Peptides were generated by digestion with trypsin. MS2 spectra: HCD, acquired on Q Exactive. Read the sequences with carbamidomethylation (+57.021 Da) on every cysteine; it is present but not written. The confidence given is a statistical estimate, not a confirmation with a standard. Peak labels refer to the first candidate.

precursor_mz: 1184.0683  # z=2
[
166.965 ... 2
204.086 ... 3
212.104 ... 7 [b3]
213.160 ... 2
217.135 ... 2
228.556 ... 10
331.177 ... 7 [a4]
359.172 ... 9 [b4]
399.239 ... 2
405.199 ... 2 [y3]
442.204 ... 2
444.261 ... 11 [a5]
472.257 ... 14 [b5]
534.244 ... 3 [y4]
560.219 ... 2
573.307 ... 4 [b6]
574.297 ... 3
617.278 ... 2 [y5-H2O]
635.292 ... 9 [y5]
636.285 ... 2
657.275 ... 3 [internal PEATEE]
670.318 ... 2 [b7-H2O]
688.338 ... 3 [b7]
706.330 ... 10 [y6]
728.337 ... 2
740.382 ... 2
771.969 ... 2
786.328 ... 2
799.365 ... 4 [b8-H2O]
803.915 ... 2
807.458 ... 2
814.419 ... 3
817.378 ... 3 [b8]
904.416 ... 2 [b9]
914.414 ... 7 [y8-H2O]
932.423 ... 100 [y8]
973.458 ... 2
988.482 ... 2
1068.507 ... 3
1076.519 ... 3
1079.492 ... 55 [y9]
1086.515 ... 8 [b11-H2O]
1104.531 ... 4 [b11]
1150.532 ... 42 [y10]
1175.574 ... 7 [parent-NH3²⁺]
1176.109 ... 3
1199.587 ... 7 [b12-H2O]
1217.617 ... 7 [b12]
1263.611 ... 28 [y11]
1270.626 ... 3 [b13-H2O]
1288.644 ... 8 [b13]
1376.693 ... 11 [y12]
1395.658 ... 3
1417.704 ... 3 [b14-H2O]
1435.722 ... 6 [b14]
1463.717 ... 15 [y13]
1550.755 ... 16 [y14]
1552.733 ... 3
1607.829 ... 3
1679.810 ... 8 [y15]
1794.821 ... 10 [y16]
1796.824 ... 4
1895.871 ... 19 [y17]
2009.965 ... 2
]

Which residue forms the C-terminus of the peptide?
Residue: lysine (K).

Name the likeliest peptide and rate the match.
GGPFLTDESSLLAFPEATEEEK
Est. probability: 99%
Other candidates: -